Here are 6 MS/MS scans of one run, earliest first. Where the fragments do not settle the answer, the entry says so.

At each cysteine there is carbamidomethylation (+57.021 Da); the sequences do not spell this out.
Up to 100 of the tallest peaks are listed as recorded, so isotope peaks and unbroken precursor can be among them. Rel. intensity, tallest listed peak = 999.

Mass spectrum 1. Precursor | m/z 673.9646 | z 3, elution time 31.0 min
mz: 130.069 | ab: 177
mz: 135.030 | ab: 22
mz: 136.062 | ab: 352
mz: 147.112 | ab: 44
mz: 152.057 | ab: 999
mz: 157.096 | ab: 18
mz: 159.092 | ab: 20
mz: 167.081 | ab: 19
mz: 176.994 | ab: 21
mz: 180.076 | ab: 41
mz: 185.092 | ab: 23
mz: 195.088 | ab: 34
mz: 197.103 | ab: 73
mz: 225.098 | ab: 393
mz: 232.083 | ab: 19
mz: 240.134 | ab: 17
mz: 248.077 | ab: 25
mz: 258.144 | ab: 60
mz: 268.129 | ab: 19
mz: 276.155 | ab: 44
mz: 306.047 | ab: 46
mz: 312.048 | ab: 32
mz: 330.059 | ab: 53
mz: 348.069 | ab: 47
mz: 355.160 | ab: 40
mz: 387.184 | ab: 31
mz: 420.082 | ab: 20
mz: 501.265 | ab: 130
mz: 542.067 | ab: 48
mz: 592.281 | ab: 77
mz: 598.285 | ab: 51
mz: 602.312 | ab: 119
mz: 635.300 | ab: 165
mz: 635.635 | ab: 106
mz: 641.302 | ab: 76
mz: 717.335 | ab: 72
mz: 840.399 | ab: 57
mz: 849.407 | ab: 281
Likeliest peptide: HSPSTTWS[Phospho]PNKDTPQEK 0.70 / HSPS[Phospho]TTWSPNKDTPQEK 0.10 / HSPSTT[Phospho]WSPNKDTPQEK 0.05
Fragment annotation (top candidate):
- y2-NH3++, 130.069
- y1, 147.112
- int SP-CO, 157.096
- immonium W, 159.092
- int SP-H2O, 167.081
- int SP, 185.092
- a2, 197.103
- b2, 225.098
- y2-H2O, 258.144
- y2, 276.155
- int PQE, 355.160
- y3-NH3, 387.184
- y4, 501.265
- y5, 602.312
- parent-H3PO4+++, 641.302
- y6, 717.335
- y15-H3PO4++, 849.407

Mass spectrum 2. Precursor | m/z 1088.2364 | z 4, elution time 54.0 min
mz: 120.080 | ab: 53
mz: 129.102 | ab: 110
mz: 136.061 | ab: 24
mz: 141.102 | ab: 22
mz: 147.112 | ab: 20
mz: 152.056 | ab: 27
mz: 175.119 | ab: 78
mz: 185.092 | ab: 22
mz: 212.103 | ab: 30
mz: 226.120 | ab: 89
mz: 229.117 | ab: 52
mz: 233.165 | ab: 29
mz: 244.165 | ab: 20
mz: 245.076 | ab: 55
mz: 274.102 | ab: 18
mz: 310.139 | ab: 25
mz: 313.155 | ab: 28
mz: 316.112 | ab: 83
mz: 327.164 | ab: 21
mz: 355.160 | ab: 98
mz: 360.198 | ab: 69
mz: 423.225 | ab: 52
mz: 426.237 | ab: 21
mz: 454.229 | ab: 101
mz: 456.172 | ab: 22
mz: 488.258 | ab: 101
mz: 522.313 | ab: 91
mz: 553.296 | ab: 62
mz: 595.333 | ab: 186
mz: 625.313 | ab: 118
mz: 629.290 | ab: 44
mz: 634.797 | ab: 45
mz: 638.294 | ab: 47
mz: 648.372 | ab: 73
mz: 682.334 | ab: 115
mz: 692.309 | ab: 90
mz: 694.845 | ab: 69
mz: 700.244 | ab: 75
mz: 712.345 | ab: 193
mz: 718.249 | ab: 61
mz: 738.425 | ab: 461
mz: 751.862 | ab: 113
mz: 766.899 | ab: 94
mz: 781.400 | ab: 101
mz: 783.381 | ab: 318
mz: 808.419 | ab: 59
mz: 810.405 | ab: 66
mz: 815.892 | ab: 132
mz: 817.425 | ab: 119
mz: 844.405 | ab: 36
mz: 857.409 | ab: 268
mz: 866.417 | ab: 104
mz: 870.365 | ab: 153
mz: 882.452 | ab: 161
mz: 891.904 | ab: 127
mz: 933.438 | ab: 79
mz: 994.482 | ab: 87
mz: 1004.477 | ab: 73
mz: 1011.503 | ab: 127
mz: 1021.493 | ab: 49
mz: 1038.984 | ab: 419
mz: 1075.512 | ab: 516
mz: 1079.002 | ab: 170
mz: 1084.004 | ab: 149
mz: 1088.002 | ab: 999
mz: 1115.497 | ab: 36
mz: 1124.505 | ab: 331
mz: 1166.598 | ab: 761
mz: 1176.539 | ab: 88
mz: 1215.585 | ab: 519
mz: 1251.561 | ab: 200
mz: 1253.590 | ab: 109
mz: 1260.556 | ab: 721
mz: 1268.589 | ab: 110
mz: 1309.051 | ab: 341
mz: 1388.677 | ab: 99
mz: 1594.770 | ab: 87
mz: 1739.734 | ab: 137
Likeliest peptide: FLKHS[Phospho]PPGPSFLNQTPAGEVVEVGDS[Phospho]DDEQEVASHQANR via the M+1 peak 0.85
Fragment annotation:
- immonium F, 120.080
- y1, 175.119
- int PS, 185.092
- int PAG, 226.120
- int EV, 229.117
- a2, 233.165
- int DE, 245.076
- y5++, 313.155
- int QTP, 327.164
- int PAGE, 355.160
- y3, 360.198
- int PAGEV, 454.229
- y4, 488.258
- int PAGEVV, 553.296
- b5-H3PO4, 595.333
- y5, 625.313
- b11-H2O++, 629.290
- y11++, 634.797
- b11++, 638.294
- y12++, 692.309
- b12++, 694.845
- y6, 712.345
- b13++, 751.862
- b14-H3PO4++, 766.899
- y7, 783.381
- b14++, 815.892
- b15-H3PO4++, 817.425
- b15-H2O++, 857.409
- b15++, 866.417
- y16-H3PO4++, 870.365
- y8, 882.452
- y9-NH3, 994.482
- y9, 1011.503
- b20-H2O++, 1084.004
- y22-H3PO4++, 1176.539
- y11-NH3, 1251.561
- y24-H3PO4++, 1260.556
- y11, 1268.589
- b12, 1388.677
- y16-H3PO4, 1739.734

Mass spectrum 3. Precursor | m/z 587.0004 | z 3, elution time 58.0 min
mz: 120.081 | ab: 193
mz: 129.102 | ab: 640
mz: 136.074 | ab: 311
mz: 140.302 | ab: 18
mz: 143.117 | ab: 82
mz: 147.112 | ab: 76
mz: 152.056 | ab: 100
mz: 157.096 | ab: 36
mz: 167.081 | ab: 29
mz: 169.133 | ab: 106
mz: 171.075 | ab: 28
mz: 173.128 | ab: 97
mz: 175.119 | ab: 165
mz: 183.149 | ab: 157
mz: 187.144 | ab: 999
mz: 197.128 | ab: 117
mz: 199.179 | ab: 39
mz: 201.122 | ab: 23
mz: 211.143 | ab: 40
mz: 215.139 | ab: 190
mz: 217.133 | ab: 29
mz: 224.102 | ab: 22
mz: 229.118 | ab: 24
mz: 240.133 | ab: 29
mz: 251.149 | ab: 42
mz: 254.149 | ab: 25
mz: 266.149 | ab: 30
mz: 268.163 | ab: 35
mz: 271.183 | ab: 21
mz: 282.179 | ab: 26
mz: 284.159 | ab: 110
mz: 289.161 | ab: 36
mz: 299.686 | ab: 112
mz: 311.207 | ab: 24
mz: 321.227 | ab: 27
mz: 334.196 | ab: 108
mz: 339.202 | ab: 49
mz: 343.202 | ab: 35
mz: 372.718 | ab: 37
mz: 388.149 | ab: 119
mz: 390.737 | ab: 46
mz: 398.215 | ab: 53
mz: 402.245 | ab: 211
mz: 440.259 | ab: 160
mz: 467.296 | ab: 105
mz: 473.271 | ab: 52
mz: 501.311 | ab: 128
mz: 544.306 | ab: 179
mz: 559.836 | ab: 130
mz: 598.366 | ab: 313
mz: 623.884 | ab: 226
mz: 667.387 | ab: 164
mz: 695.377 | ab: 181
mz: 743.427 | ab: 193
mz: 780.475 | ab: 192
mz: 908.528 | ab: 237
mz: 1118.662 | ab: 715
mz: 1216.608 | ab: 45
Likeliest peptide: TLSIKPLGAIS[Phospho]PVLNR 0.99
Fragment annotation:
- int LS-CO, 173.128
- y1, 175.119
- int PL-CO, 183.149
- a2, 187.144
- b2-H2O, 197.128
- int LS, 201.122
- int PL, 211.143
- b2, 215.139
- int PLG, 268.163
- b3-H2O, 284.159
- y2, 289.161
- y5++, 299.686
- y6-H3PO4++, 334.196
- int PLGA, 339.202
- y7-H3PO4++, 390.737
- y3, 402.245
- y4, 501.311
- y11-H3PO4++, 559.836
- y5, 598.366
- y12-H3PO4++, 623.884
- y6-H3PO4, 667.387
- y7-H3PO4, 780.475
- y9-H3PO4, 908.528
- y11-H3PO4, 1118.662

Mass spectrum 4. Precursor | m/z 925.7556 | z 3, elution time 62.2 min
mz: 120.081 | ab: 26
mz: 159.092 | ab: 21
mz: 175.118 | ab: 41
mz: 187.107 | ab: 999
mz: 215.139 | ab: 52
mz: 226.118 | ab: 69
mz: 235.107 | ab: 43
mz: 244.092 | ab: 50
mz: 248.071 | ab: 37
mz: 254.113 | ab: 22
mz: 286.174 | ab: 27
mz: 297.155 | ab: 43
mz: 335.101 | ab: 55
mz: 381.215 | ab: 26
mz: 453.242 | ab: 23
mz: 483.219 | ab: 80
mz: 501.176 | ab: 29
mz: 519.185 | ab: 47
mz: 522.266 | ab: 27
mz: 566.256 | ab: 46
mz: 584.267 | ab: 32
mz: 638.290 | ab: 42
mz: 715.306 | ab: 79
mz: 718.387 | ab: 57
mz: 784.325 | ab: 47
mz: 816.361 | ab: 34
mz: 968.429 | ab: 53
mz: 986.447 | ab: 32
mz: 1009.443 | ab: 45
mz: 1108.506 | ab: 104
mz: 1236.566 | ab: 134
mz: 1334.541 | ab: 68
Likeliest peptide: SCSPSPVS[Phospho]PQVQPQAADTISDSVAVPA 0.90
Fragment annotation:
- y2, 187.107
- int TI, 215.139
- int PQ, 226.118
- b2, 248.071
- y3, 286.174
- int PQA, 297.155
- b3, 335.101
- int PSPV, 381.215
- int PQVQ, 453.242
- int PQAAD, 483.219
- b5-H2O, 501.176
- b5, 519.185
- int PQAADT, 584.267
- b7, 715.306
- b8-H3PO4, 784.325
- b10-H3PO4, 1009.443
- b11-H3PO4, 1108.506
- b12-H3PO4, 1236.566
- b12, 1334.541

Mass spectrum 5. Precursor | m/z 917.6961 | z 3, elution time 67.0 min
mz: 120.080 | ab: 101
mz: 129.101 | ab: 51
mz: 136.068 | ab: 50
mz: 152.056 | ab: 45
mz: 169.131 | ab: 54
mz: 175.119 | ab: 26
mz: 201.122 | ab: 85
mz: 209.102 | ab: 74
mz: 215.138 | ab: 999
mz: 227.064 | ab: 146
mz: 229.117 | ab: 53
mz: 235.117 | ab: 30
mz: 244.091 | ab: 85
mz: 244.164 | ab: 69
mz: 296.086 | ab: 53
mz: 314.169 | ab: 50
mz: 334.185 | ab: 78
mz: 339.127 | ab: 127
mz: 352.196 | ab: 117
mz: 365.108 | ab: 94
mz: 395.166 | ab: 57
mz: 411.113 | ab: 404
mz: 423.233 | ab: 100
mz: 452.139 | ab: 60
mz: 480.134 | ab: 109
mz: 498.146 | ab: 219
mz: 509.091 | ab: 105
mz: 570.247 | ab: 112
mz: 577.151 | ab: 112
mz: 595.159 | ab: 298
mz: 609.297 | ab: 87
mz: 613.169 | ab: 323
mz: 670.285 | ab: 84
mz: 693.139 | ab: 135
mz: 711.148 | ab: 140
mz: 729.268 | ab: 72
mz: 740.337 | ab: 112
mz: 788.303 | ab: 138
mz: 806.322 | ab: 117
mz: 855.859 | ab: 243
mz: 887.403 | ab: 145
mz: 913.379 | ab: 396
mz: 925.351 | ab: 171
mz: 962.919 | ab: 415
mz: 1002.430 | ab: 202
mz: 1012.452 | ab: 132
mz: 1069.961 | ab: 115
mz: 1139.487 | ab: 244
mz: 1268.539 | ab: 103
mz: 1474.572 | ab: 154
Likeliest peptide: QDS[Phospho]DSDVVDIEEAEHDFMGEAHPV 0.85 / QDSDS[Phospho]DVVDIEEAEHDFMGEAHPV 0.15
Fragment annotation (top candidate):
- immonium F, 120.080
- int DI-CO, 201.122
- int AH, 209.102
- y2, 215.138
- b2-NH3, 227.064
- int DI, 229.117
- int HP, 235.117
- b2, 244.091
- int DVV, 314.169
- y3-H2O, 334.185
- y3, 352.196
- int GEAH, 395.166
- y4, 423.233
- b4-NH3, 509.091
- y10++, 570.247
- y6, 609.297
- y12++, 670.285
- b6-NH3, 711.148
- b7-H3PO4, 729.268
- y7, 740.337
- y8, 887.403
- y16++, 913.379
- y17++, 962.919
- y9, 1002.430
- y18++, 1012.452
- y19++, 1069.961
- y10, 1139.487
- y11, 1268.539

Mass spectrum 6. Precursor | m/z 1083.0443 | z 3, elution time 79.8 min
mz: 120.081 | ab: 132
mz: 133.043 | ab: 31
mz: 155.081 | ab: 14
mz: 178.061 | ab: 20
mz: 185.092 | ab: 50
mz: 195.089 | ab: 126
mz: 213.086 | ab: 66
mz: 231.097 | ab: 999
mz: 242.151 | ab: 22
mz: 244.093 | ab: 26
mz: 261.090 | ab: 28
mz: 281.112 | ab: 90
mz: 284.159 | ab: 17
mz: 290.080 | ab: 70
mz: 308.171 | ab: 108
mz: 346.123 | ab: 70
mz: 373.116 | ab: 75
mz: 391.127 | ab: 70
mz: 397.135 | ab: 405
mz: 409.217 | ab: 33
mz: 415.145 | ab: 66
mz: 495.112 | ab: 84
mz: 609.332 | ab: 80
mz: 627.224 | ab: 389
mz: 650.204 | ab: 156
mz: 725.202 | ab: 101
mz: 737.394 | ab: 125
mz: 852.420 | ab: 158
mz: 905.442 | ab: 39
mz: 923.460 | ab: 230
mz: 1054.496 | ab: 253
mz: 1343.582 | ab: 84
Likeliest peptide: GHLTSLQDAMCETMEQQLS[Phospho]S[Phospho]DPDS[Phospho]DPD 0.45 / GHLTSLQDAMCET[Phospho]MEQQLS[Phospho]SDPDS[Phospho]DPD 0.35 / GHLTSLQDAMCET[Phospho]MEQQLSS[Phospho]DPDS[Phospho]DPD 0.10
Fragment annotation (top candidate):
- immonium C(cam), 133.043
- b2, 195.089
- y2-H2O, 213.086
- y2, 231.097
- int LQ, 242.151
- int QD, 244.093
- int ME, 261.090
- int CE, 290.080
- b3, 308.171
- y3, 346.123
- int CET-H2O, 373.116
- int CET, 391.127
- b4, 409.217
- y4-H3PO4, 415.145
- y4-H2O, 495.112
- b6, 609.332
- y6-H3PO4, 627.224
- y6, 725.202
- b7, 737.394
- b8, 852.420
- b9-H2O, 905.442
- b9, 923.460
- b10, 1054.496
- b12, 1343.582

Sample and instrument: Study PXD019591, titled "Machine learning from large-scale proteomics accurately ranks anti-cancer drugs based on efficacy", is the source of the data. The sample originates from Homo sapiens. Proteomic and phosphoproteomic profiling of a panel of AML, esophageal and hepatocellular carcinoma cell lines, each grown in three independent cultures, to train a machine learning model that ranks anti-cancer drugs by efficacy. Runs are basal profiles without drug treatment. Proteins were digested with trypsin. Instrument used: Q Exactive Plus.